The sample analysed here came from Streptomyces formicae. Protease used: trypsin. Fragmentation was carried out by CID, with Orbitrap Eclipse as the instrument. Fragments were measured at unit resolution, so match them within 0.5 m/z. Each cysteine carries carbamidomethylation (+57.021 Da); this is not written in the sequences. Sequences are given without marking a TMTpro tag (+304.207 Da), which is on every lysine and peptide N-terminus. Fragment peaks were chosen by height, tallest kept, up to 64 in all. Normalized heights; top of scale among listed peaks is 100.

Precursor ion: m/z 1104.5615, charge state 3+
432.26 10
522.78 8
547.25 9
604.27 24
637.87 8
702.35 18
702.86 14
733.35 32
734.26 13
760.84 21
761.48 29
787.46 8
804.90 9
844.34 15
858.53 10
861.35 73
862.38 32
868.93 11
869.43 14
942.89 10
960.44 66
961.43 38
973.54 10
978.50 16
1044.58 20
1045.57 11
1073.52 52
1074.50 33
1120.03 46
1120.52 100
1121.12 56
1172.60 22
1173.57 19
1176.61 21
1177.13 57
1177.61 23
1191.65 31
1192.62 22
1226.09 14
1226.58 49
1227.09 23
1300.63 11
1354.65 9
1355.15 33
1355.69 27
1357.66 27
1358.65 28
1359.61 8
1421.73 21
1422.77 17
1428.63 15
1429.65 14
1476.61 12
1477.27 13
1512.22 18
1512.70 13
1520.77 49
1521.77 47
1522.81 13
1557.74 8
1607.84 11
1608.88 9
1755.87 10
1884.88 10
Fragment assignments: 432.26 (y4), 522.78 (b8^2+), 547.25 (y5), 604.27 (y6), 733.35 (y7), 734.26 (y7 isotope), 787.46 (b5), 858.53 (b6), 861.35 (y8), 862.38 (y8 isotope), 868.93 (b14-H2O^2+), 942.89 (b15^2+), 960.44 (y9), 961.43 (y9 isotope), 973.54 (b7), 978.50 (b16^2+), 1044.58 (b8), 1045.57 (b8 isotope), 1073.52 (y10), 1074.50 (y10 isotope), 1120.52 (b19^2+), 1172.60 (y11), 1173.57 (y11 isotope), 1176.61 (b20^2+), 1191.65 (b9), 1192.62 (b9 isotope), 1226.58 (b21^2+), 1300.63 (y12), 1355.15 (b23^2+), 1357.66 (y13), 1358.65 (y13 isotope), 1421.73 (b11), 1422.77 (b11 isotope), 1428.63 (y14), 1429.65 (y14 isotope), 1476.61 (b26^2+), 1512.22 (b27^2+), 1520.77 (b12), 1521.77 (b12 isotope), 1557.74 (y15), 1607.84 (b13), 1608.88 (b13 isotope)
Top candidate: AVAQLADAFTEVSFEAGQVIVQEGDAADR
Posterior probability: 0.99
Formula: C138[13C]7H228N36[15N]2O50
Calculated monoisotopic mass: 3310.6642 Da
Intensity explained: 70%
Backbone bonds with an ion: 22 of 28
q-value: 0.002
Source protein: cAMP-binding proteins-catabolite gene activator and regulatory subunit of cAMP-dependent protein kinase (KY5_2744, A0A291Q809)
Location: 91-119
Precursor neutral mass: 3310.663 Da
Peptide ends: one end was not made by the enzyme
Residues whose order the peaks leave open: A1-L5, T10-E11, D28-R29